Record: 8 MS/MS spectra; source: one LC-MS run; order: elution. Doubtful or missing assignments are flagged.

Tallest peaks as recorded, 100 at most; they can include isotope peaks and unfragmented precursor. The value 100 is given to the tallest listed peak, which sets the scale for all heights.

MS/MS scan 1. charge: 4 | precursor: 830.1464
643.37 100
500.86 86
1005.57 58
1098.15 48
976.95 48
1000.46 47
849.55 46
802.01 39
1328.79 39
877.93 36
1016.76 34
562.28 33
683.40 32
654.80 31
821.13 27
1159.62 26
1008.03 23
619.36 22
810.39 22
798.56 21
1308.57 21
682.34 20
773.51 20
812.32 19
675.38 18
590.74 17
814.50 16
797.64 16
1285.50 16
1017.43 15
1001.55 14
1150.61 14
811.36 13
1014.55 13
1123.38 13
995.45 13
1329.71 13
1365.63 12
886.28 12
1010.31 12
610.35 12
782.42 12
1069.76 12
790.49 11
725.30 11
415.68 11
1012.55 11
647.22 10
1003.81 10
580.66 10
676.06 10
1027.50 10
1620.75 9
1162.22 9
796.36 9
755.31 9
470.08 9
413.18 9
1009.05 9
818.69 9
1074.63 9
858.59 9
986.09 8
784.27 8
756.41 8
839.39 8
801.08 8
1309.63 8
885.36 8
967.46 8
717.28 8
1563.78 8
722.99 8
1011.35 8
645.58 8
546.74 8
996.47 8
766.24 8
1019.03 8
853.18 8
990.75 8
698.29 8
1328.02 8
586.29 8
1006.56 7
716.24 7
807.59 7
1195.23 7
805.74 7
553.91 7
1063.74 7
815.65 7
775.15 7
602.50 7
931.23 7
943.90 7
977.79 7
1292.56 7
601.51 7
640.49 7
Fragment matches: 643.37 (y13++); 500.86 (y10++); 1005.57 (y21++); 1098.15 (y24++); 976.95 (y20++); 1000.46 (y10+); 849.55 (y17++); 802.01 (b16-H2O++); 877.93 (y18++); 1016.76 (b20++); 562.28 (b9++); 683.40 (b13++); 654.80 (b12++); 1159.62 (b23++); 1008.03 (b20-H2O++); 810.39 (b6+); 1308.57 (b12+); 682.34 (b5+); 812.32 (y8-H2O+); 1285.50 (y13+); 1001.55 (y10+ iso1); 1150.61 (b23-H2O++); 811.36 (b6+ iso1); 1123.38 (b9+); 995.45 (b8+); 1365.63 (b13+); 782.42 (a6+ or b15++); 1069.76 (y23++); 415.68 (y8++); 1620.75 (b16+); 1162.22 (y25++); 858.59 (b17-H2O++); 1309.63 (b12+ iso1); 1563.78 (b15+); 996.47 (b8+ iso1); 586.29 (y6+); 716.24 (y7-NH3+)
Peptide candidates:
* (+229.16)-GPQGLQGQQGGAGPTGP(+15.99)P(+15.99)GEP(+15.99)GDP(+15.99)GPM(+15.99)GPIGSR [very weak]
* (+229.16)-GPQGLQGQQGGAGPTGP(+15.99)P(+15.99)GEP(+15.99)GDP(+15.99)GP(+15.99)MGPIGSR [very weak]

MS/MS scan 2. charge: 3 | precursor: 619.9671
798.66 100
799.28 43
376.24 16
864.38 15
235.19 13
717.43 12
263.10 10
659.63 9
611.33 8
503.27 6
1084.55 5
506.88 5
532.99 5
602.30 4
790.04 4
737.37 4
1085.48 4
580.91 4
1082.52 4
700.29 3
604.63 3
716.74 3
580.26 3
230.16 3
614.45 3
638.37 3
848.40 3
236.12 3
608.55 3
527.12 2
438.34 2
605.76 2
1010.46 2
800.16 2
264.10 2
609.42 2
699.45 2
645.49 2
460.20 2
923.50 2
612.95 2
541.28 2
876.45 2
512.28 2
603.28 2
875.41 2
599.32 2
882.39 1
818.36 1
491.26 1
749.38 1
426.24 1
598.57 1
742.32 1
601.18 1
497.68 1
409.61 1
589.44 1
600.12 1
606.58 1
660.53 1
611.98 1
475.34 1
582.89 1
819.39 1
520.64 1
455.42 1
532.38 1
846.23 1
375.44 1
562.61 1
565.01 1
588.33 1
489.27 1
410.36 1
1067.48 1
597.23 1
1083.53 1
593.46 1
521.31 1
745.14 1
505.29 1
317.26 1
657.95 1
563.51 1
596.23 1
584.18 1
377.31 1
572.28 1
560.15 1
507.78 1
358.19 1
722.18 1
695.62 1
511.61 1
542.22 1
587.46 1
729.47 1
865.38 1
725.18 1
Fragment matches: 798.66 (y12++); 376.24 (y1+); 235.19 (a2+); 263.10 (b2+); 659.63 (y10++); 506.88 (y7++); 580.26 (y8++); 438.34 (y6++); 377.31 (y1+ iso1)
Peptide candidates:
* YVYDSAFHPDTGEK(+229.16) [very strong]
Modifications: a TMT 6/10/11-plex tag on K14 | Matched intensity: 41% | Species: Homo sapiens

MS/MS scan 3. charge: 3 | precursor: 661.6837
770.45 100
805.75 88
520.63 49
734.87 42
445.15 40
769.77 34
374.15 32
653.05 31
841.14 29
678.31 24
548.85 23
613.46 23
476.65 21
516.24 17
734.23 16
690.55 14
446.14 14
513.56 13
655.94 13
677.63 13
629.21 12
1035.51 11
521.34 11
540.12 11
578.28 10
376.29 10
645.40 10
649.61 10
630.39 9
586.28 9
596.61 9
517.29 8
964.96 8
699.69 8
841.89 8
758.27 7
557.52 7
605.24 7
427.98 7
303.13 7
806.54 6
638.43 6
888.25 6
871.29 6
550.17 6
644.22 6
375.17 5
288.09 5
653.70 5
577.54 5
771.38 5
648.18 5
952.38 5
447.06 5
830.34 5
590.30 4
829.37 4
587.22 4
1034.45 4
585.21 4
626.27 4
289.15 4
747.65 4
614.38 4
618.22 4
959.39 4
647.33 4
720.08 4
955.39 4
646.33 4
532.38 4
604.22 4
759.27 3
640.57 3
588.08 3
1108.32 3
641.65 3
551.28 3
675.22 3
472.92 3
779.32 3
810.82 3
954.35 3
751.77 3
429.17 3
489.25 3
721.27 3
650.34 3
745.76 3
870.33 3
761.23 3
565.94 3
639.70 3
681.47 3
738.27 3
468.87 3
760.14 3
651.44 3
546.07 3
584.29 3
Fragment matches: 805.75 (b15++); 734.87 (y15++); 445.15 (y4+); 769.77 (b14++); 374.15 (y3+); 841.14 (b16++); 678.31 (b12++); 613.46 (b11++); 516.24 (y5+); 734.23 (b13++); 446.14 (y4+ iso1); 513.56 (b9++); 655.94 (prec-H2O+++); 629.21 (y6+); 586.28 (b4+ or y12++); 758.27 (y7+); 303.13 (y2+); 375.17 (y3+ iso1); 829.37 (y8+); 759.27 (y7+ iso1); 954.35 (b8+)
Peptide candidates:
* (+229.16)-DLGAPQ(+0.98)AAAEAELAAAQR [moderate]

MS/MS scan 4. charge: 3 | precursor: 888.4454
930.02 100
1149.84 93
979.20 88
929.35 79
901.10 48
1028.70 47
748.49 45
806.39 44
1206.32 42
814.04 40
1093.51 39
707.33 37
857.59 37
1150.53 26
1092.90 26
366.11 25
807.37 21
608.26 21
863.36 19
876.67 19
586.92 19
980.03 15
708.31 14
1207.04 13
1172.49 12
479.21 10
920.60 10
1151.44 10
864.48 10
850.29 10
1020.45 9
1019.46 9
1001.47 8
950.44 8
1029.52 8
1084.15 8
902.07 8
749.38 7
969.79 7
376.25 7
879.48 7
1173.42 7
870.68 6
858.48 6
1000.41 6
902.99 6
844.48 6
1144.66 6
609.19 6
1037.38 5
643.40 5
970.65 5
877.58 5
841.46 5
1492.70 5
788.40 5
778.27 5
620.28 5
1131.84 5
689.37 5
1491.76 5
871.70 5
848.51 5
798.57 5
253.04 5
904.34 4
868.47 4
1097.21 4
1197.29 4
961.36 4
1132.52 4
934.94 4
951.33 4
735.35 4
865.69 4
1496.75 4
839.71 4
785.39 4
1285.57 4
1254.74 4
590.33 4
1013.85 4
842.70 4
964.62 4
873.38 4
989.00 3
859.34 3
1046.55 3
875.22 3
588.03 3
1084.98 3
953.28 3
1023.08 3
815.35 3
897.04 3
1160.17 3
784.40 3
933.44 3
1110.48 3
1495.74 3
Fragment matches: 1149.84 (y19++); 979.20 (y16++); 929.35 (y15++); 901.10 (b17++ or y14++); 1028.70 (y17++); 748.49 (y11++); 806.39 (b7+); 1206.32 (y20++); 814.04 (y12++); 1093.51 (y18++); 707.33 (b6+); 857.59 (y13++); 1150.53 (b11-H2O+); 366.11 (b3+); 807.37 (b7+ iso1); 608.26 (b5+); 863.36 (y5+); 586.92 (y8++); 708.31 (b6+ iso1); 1172.49 (y8+); 479.21 (b4+); 920.60 (y15-H2O++); 1151.44 (b11-H2O+ iso1); 864.48 (y5+ iso1); 850.29 (y21+++); 1020.45 (b10-NH3+ or y17-NH3++); 1019.46 (b10-H2O+ or y17-H2O++); 950.44 (b9+); 376.25 (y1+); 1173.42 (y8+ iso1); 1000.41 (y6+); 1144.66 (b21++); 609.19 (b5+ iso1); 1492.70 (b14+ iso1); 788.40 (b7-H2O+); 620.28 (y3+); 689.37 (b6-H2O+); 1491.76 (b14+); 253.04 (b2+); 951.33 (b9+ iso1); 735.35 (y4+); 1285.57 (y9+); 590.33 (b5-H2O+); 1495.74 (y11+)
Peptide candidates:
* DHIIEVVGSSMPLIGDHQDEDK(+229.16) [very strong]
Modifications: a TMT 6/10/11-plex tag on K22 | Matched intensity: 70% | Species: Homo sapiens

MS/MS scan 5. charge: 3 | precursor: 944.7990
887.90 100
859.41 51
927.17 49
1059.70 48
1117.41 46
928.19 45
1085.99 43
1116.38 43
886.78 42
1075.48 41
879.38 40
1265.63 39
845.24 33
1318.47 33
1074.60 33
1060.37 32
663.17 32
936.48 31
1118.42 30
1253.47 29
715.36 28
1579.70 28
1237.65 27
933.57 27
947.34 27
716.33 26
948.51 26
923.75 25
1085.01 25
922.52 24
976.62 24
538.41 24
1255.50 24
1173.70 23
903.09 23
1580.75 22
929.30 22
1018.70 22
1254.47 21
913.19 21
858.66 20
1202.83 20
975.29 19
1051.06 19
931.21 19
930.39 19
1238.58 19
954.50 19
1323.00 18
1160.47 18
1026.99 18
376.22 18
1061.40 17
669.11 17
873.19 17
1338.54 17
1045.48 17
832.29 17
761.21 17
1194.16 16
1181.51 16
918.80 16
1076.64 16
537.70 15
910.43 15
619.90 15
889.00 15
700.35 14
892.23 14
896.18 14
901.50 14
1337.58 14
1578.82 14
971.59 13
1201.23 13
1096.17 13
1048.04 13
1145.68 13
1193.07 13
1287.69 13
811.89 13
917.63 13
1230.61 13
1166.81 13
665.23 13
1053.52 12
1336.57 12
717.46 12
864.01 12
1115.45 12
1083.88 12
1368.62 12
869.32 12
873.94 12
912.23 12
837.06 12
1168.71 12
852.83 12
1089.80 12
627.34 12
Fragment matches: 1116.38 (y10+ or y19++); 886.78 (b14++); 879.38 (y15++); 1074.60 (b8+); 663.17 (y5+); 1253.47 (y11+); 715.36 (b5+); 1237.65 (b9+); 1085.01 (b18++); 1018.70 (b17-H2O++); 1254.47 (y11+ iso1); 858.66 (b13++); 1238.58 (b9+ iso1); 832.29 (y7-NH3+); 1578.82 (b12+); 1336.57 (b10+); 627.34 (y11++)
Peptide candidates:
* (+229.16)-GDVVDPYVYVEIHGIPADC(+57.02)AEQR isolated at M+1 [weak]

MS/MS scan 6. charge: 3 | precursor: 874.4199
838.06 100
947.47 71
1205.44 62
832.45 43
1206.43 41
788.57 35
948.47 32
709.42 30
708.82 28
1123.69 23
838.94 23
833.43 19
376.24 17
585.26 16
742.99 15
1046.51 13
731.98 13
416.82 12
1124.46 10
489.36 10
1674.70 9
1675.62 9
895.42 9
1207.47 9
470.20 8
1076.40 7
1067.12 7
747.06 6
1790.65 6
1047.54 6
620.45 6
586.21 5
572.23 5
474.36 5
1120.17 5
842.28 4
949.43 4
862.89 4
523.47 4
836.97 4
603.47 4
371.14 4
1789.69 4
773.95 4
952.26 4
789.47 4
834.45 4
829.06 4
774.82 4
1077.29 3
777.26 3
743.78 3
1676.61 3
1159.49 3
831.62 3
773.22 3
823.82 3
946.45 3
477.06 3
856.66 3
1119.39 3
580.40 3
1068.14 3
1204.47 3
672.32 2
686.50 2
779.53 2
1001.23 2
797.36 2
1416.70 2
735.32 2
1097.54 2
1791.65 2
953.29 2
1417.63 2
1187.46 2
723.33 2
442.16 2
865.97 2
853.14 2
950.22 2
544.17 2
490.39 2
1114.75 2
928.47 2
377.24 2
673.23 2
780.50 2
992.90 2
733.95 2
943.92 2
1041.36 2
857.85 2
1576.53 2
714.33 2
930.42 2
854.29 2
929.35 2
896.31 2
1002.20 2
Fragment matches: 838.06 (b11++); 947.47 (y6+); 1205.44 (b7+); 832.45 (y5+); 1206.43 (b7+ iso1); 788.57 (b10++); 708.82 (y10++); 1123.69 (b16++ or y16-H2O++); 376.24 (y1+); 1046.51 (y7+); 731.98 (b9++); 416.82 (y5++); 489.36 (y2+); 1674.70 (b11+); 1675.62 (b11+ iso1); 895.42 (b12++ or y13++); 1076.40 (b6+); 1067.12 (b15++); 1047.54 (y7+ iso1); 620.45 (y3+); 474.36 (y6++); 1789.69 (b12+); 1077.29 (b6+ iso1); 580.40 (y8++); 1416.70 (y10+); 735.32 (y4+); 1417.63 (y10+ iso1); 1187.46 (b7-H2O+); 490.39 (y2+ iso1); 377.24 (y1+ iso1)
Peptide candidates:
* (+229.16)-QWQ(+0.98)C(+57.02)DQEPC(+57.02)LVDPDMIK(+229.16) [weak]
* (+229.16)-Q(+0.98)WQC(+57.02)DQEPC(+57.02)LVDPDMIK(+229.16) [weak]
Species: Homo sapiens

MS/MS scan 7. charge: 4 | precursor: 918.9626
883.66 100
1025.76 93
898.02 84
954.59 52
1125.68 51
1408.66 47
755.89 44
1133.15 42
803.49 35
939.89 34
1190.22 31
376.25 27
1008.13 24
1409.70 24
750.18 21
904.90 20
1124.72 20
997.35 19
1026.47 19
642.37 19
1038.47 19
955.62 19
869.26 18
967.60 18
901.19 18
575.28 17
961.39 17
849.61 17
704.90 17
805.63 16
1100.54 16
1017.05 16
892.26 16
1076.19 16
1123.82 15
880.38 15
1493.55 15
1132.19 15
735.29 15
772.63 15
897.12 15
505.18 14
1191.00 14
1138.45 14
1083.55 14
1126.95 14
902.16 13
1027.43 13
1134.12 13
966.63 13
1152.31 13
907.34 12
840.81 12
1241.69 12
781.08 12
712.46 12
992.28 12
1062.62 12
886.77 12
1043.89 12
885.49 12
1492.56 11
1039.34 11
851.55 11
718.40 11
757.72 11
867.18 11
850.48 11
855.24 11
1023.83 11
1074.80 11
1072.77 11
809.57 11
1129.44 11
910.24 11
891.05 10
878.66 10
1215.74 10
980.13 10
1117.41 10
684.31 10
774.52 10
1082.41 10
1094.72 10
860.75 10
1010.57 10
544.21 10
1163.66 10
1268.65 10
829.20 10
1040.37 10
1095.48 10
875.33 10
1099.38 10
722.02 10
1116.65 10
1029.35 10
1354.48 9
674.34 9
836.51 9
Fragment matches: 883.66 (y13++); 1025.76 (y16++); 898.02 (b16++); 954.59 (b17++); 1125.68 (y18++); 1408.66 (y12+); 1133.15 (b18++); 803.49 (y7+); 939.89 (y14++); 1409.70 (y12+ iso1); 997.35 (y15++); 575.28 (y5+); 966.63 (y8+); 840.81 (b15++); 774.52 (b7+); 1082.41 (y17++); 544.21 (b5+); 1354.48 (b22++); 674.34 (y6+)
Peptide candidates:
* TTIDLTEDENQYSIGNLK(+229.16)PDTEYEVSLISR [very strong]
Modifications: a TMT 6/10/11-plex tag on K18 | Matched intensity: 37% | Species: Homo sapiens

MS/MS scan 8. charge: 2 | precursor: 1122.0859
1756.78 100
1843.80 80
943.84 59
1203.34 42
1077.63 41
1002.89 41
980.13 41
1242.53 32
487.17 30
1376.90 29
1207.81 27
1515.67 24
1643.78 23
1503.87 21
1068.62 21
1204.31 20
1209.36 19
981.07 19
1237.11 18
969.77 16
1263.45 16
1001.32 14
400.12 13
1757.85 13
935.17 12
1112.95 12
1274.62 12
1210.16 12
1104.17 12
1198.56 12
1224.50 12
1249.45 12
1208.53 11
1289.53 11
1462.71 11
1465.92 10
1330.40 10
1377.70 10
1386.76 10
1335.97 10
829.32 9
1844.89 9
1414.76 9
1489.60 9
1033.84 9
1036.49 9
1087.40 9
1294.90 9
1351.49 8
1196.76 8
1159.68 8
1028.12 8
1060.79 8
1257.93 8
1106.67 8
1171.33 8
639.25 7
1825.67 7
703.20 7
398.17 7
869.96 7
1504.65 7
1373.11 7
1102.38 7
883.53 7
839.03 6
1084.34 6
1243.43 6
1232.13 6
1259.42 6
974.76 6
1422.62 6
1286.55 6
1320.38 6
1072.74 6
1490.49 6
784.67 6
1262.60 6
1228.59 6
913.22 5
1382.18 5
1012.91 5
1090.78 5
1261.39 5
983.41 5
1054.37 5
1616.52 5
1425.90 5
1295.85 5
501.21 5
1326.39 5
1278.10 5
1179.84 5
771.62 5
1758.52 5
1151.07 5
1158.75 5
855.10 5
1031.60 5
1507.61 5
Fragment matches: 1756.78 (b16+); 1843.80 (b17+); 1242.53 (b10+); 487.17 (y6+); 1515.67 (b13+); 1643.78 (b15+); 1001.32 (y12+); 400.12 (y5+); 1757.85 (b16+ iso1); 1112.95 (prec-H2O++); 1224.50 (b10-H2O+); 1330.40 (y15+); 1386.76 (b12+); 1844.89 (b17+ iso1); 703.20 (b5+); 1243.43 (b10+ iso1); 983.41 (y12-H2O+); 501.21 (b3+)
Peptide candidates:
* (+229.16)-VTASDPLDTLGSEGALSPGGVA [strong]
Modifications: a TMT 6/10/11-plex tag on the N-terminus | Matched intensity: 31%

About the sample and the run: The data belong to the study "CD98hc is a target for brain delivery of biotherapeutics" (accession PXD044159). The material is from Homo sapiens. Peptides were produced with trypsin as the protease. Mass spectrometer: Orbitrap Fusion. Fragmentation method: CID. Fragment tolerance: 0.5 m/z.